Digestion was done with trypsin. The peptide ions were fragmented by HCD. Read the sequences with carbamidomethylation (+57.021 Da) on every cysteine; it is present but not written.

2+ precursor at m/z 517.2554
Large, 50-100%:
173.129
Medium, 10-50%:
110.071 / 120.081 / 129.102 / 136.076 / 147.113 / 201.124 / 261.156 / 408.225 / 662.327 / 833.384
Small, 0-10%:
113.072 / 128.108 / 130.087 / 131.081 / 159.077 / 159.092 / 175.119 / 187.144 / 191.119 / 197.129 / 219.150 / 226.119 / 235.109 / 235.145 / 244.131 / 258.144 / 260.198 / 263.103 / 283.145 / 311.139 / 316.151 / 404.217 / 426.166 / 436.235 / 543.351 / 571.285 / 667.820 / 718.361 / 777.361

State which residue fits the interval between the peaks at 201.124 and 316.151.
The residue matching the gap of 115.027 is aspartate (D), residue mass 115.027.

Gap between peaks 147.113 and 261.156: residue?
Delta = 114.043; match: asparagine (N) (residue mass 114.043).

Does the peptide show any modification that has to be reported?
No, none to report.

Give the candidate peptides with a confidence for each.
1. SIDFYFNK, 0.99

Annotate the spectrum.
Imm-F at 120.081; y1-H2O+ at 129.102; y1-NH3+ at 130.087; Imm-Y at 136.076; y1+ at 147.113; a2+ at 173.129; b2+ at 201.124; internal DF-CO at 235.109; y2-NH3+ at 244.131; y2+ at 261.156; internal DF at 263.103; internal FY-CO at 283.145; internal FY at 311.139; b3+ at 316.151; y3+ at 408.225; internal DFY at 426.166; y4+ at 571.285; y5+ at 718.361; y6+ at 833.384

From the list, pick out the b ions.
b2 and b3.

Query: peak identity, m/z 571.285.
mz=571.285; ion=y4+; description=the last 4 residues (YFNK), charge 1+

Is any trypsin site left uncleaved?
None were missed.